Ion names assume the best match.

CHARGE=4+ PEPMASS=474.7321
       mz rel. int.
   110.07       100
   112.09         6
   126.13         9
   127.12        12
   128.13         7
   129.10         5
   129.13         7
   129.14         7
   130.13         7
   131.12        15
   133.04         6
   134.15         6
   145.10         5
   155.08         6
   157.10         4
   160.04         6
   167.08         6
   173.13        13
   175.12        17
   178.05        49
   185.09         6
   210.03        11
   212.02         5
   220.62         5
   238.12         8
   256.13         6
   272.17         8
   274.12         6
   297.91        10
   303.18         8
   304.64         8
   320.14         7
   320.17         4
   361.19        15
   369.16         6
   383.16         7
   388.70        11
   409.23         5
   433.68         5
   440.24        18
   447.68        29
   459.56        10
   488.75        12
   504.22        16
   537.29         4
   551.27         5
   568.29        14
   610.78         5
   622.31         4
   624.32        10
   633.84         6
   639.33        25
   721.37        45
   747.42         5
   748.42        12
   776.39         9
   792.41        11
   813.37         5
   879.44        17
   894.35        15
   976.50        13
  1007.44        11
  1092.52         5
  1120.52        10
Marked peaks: imm. H at 110.07; imm. R-17 at 112.09; imm. C(cam) at 133.04; a2 at 155.08; y1 at 175.12; y3^2 at 220.62; y2 at 303.18; b3 at 320.14; y5^2 at 320.17; b6^2 at 383.16; y6^2 at 388.70; y3 at 440.24; b7^2 at 447.68; b8^2 at 504.22; y4-17 at 551.27; y4 at 568.29; y5-17 at 622.31; y5 at 639.33; y6 at 776.39; b7 at 894.35; b8 at 1007.44; a9 at 1092.52; b9 at 1120.52
Proposed sequence: [-17.0265]-QAHRC[+57.0215]EELLHAQHQR (almost certain)
Mods: cyclisation to pyroglutamate on the N-terminus and carbamidomethylation on C5 | Chemical formula: C78H122N30O24S | Error: +1.3 ppm | Matched intensity: 45% | Backbone bonds with an ion: 10 of 14 | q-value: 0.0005 | Protein: Coiled-coil domain-containing protein 91 (Ccdc91, Q9D8L5) | Measured neutral mass: 1894.899 Da | Residues whose order the peaks leave open: Q1-H3, R4-E6
Probable second peptide in the scan: LC[+57.0215]TAPSAPSQHPR (3+), giving y2 at 272.17; b2 at 274.12; y3 at 409.23; y4 at 537.29; y5 at 624.32; y6 at 721.37; y7 at 792.41; y8 at 879.44; y9 at 976.50

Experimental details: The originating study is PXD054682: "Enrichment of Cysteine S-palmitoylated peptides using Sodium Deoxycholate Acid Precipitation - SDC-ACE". Species listed for the study: Acyrthosiphon pisum and Mus musculus. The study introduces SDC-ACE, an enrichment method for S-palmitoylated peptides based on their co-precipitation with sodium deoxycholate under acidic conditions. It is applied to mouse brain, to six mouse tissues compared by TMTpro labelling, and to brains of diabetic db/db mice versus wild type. The sample: material: tissue membrane protein fraction (pooled TMT mix of six tissues); tmt channels: kidney, heart, brain, liver, brown adipose tissue, white adipose tissue (2 replicates each), tissue mixture; extract: SDC-ACE enriched de-palmitoylated peptides; method: TMTpro labelling, high pH RP fractionation, Orbitrap Exploris 480, HCD; fraction: high pH fraction 03. Digest: trypsin. Fragment ions were generated by HCD.